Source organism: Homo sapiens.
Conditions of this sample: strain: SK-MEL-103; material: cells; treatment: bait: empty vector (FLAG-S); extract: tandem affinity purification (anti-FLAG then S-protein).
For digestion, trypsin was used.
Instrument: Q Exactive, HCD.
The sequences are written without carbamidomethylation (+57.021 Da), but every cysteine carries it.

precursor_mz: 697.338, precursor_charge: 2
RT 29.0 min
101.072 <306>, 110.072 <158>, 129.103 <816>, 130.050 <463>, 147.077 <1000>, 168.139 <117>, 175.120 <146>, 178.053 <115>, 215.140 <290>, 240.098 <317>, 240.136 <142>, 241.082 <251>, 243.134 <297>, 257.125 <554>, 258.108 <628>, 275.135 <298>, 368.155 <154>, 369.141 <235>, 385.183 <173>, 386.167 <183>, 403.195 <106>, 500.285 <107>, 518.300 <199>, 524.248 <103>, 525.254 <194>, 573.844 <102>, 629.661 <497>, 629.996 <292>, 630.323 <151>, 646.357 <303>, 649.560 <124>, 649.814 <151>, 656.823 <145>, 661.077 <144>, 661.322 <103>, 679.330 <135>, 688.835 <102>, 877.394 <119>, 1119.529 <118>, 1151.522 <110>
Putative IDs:
1) IEKFQSEEQQQ (99%)
PTMs: none; Calculated monoisotopic mass: 1392.6521 Da; Share of listed intensity explained: 52%; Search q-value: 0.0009; Protein match: Beta-casein (CSN2, P02666); Residues: 45-55; Species: Bos taurus; Neutral mass: 1392.661 Da
Ion assignments:
* 147.077 = y1
* 275.135 = y2
* 403.195 = y3
* 1151.522 = y9
* 243.134 = b2
* 518.300 = b4
* 646.357 = b5
* 1119.529 = b9
* 130.050 = y1-NH3
* 257.125 = y2-H2O
* 258.108 = y2-NH3
* 385.183 = y3-H2O
* 386.167 = y3-NH3
* 500.285 = b4-H2O
* 215.140 = a2
* 101.072 = immonium Q